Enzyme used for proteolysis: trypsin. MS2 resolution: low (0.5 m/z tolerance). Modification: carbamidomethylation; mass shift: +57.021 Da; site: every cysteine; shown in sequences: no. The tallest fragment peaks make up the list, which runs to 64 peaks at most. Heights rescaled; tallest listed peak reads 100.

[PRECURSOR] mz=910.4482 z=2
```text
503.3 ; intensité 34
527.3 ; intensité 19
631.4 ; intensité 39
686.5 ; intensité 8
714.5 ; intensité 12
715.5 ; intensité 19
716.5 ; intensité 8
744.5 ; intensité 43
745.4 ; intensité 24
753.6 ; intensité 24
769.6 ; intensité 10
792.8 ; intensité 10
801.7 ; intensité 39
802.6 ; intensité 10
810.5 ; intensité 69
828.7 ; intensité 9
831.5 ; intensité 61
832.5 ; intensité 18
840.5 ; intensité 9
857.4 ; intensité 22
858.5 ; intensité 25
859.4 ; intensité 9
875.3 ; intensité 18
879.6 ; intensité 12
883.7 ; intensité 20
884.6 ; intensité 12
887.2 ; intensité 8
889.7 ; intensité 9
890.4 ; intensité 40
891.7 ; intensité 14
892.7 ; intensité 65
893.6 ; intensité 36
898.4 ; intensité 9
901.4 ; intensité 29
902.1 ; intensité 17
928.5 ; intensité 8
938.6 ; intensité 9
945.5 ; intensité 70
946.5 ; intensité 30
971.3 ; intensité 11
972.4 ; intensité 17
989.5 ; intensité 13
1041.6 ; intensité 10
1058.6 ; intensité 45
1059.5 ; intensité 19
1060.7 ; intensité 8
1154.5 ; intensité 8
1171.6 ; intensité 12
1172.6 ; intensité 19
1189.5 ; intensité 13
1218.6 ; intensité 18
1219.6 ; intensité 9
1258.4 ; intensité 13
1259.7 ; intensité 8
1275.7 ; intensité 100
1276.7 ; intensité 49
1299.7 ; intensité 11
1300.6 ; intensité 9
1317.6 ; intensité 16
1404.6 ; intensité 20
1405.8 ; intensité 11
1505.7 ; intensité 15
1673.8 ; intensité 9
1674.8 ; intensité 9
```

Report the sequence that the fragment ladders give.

For precursor m/z 910.4482 and charge 2+: neutral mass 1818.882 Da.

The y ladder begins at 19.018 (water plus a proton) and is read from the C-terminus:
y 503.3: +484.3 = an unresolved gap
y 631.4: +128.1 = K/Q
y 744.5: +113.1 = L/I
y 831.5: +87.0 = S
y 945.5: +114.0 = N
y 1058.6: +113.1 = L/I
y 1218.6: +160.0 = C(+57.02)
y 1275.7: +57.1 = G
y 1404.6: +128.9 = E
y 1505.7: +101.1 = T
MH+ exceeds the last y ion by 314.2, corresponding to a gap that may be K/Q + W (this step gives no order)

From a start of one proton (1.007), the b ions read from the N-terminal end:
b 875.3: +874.3 = an unresolved gap
b 989.5: +114.2 = N
b 1189.5: +200.0 = a gap that may be A + E, or L/I + S, or T + V (this step gives no order)
b 1317.6: +128.1 = K/Q
b 1673.8: +356.2 = an unresolved gap
What is left from the last b ion to MH+ less water: 128.1 = K/Q

Result: <gap 314.2>TEGCLNSL(K/Q)<gap 356.2>(K/Q), incomplete where a mass is shown. Each L may be isoleucine.

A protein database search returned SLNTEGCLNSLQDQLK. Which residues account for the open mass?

314.2 Da is SLN, whose residues add up to 314.159.
356.2 Da is DQL, whose residues add up to 356.170.
Its calculated mass is 1818.878 Da, and the precursor gives 1818.882.

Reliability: 99%
Fragment matches: y4 (503.3), y5 (631.4), y6 (744.5), y7 (831.5), y8 (945.5), y9 (1058.6), y10 (1218.6), y11 (1275.7), y12 (1404.6), y13 (1505.7), y13^2 (753.6), y14^2 (810.5), b8 (875.3), b9 (989.5), b11 (1189.5), b12 (1317.6), b15 (1673.8), y8-NH3 (928.5), y9-NH3 (1041.6), b5-H2O (527.3), b8-H2O (857.4), b9-NH3 (972.4), b11-H2O (1171.6), b11-NH3 (1172.6), b12-H2O (1299.7), p-H2O^2 (901.4), y7 iso1 (832.5), y8 iso1 (946.5), y9 iso1 (1059.5), y10 iso1 (1219.6), y11 iso1 (1276.7), y12 iso1 (1405.8), b15 iso1 (1674.8)